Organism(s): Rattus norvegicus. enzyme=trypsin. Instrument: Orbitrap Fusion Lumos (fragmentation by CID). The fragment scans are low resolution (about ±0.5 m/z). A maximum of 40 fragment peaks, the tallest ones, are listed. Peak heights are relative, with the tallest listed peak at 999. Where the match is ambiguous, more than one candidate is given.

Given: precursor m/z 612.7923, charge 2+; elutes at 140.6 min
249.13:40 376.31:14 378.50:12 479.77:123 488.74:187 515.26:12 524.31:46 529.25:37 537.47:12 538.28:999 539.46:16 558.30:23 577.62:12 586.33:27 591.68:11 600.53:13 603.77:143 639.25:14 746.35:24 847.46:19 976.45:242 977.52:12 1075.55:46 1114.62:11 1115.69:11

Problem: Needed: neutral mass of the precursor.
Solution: 1223.570 Da, which is the difference m/z − 1.00728 multiplied by 2.

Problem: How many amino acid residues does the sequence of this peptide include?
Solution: Its length is 8 residues.

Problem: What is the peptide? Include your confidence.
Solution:
* (+229.16)-ENIC(+57.02)TEVM: 0.99

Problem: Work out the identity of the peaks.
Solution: y2 249.13; b3 586.33; b4 746.35; b5 847.46; b6 976.45; b7 1075.55; a3 558.30; precursor-H2O++ 603.77; b6 iso1 977.52

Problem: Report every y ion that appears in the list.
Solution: y2.

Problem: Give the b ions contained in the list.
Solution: b3, b4, b5, b6 and b7.